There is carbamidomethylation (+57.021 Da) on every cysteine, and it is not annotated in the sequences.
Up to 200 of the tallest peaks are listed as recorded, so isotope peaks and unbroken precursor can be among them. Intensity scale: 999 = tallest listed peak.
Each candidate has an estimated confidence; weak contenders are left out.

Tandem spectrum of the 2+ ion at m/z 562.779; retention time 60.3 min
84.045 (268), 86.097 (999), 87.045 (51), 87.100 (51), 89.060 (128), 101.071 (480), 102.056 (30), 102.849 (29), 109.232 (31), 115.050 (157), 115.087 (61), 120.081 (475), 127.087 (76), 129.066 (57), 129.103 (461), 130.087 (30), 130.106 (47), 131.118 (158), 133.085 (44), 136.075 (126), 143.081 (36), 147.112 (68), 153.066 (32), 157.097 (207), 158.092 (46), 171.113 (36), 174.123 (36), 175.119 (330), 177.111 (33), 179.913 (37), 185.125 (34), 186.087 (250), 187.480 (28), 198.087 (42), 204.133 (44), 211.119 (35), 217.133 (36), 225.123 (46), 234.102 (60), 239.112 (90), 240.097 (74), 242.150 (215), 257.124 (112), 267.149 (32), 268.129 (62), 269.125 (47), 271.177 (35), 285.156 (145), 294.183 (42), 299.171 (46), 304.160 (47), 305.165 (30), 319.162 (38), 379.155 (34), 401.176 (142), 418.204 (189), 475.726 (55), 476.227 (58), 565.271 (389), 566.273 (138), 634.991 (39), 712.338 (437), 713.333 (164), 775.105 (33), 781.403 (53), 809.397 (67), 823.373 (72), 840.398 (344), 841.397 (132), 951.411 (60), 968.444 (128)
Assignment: (carb)-LQQFFNER
Confidence: 99%
Modifications: carbamylation on the N-terminus
Chemical formula: C50H73N15O15
Calculated monoisotopic mass: 1123.5411 Da
Protein match: Unconventional myosin-VI (MYO6, Q9UM54)
Observed mass: 1123.543 Da
Order taken from the database: none
Peak assignments: Imm-E-H2O 84.045; Imm-L/I 86.097; Imm-L/I iso1 87.100; Imm-Q 101.071; Imm-E 102.056; Imm-F 120.081; a1 129.103; a1 iso1 130.106; b1 157.097; y1-NH3 158.092; y1 175.119; int(QQ) 257.124; b2-H2O 267.149; b2-NH3 268.129; b2 285.156; y2 304.160; y3-NH3 401.176; y3 418.204; y7-H2O 2+ 475.726; y7-H2O 2+ iso1 476.227; y4 565.271; y4 iso1 566.273; y5 712.338; y6-NH3 823.373; y6 840.398; y6 iso1 841.397; y7 968.444

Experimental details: Taxon: Homo sapiens. Sample conditions: material: lung tissue; clinical group: lung squamous cell carcinoma tumor; method: label-free LC-MS/MS, Q Exactive, basic reversed-phase fractionation; fraction: bRPLC fraction 12. Digestion: trypsin. MS/MS fragmentation: HCD.